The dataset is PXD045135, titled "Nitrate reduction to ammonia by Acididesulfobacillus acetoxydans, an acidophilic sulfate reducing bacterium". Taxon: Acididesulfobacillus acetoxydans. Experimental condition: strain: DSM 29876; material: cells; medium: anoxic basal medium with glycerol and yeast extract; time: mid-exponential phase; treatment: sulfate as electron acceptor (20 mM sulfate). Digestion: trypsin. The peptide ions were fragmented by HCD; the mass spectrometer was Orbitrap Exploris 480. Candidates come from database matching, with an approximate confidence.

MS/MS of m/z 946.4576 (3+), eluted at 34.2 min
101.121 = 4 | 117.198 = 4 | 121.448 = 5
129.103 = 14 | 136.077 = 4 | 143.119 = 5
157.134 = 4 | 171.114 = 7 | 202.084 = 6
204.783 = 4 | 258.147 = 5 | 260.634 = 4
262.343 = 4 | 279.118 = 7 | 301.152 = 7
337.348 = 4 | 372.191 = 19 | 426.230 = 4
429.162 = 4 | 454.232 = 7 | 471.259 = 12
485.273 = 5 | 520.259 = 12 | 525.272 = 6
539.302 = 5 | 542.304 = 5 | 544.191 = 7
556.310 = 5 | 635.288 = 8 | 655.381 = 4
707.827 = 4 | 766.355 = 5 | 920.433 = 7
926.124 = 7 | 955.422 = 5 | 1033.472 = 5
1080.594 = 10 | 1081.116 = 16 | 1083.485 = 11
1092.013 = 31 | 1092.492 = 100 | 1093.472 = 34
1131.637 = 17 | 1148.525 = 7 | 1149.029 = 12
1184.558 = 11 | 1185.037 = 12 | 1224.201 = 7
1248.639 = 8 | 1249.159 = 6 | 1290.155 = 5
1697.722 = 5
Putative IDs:
1. AVSNVAIPSEDDVEYAKEWVDMNQK | 0.90
Modifications: none
Chemical formula: C123H189N31O44S
Monoisotopic mass: 2836.3225 Da
Explained intensity: 32%
Bond coverage: 9 of 24
Species: Acididesulfobacillus acetoxydans
Annotated peaks: [(129.103, "y1-18"), (136.077, "immonium Y"), (143.119, "a2"), (171.114, "b2"), (258.147, "b3"), (260.634, "y4^2"), (301.152, "VSN internal"), (372.191, "b4"), (429.162, "PSED internal"), (454.232, "b5-17"), (471.259, "b5"), (520.259, "y4"), (525.272, "b6-17"), (542.304, "b6"), (544.191, "PSEDD internal"), (635.288, "y5"), (655.381, "b7"), (920.433, "y7"), (1083.485, "y18-17^2"), (1148.525, "y19^2"), (1149.029, "y19^2 M+1")]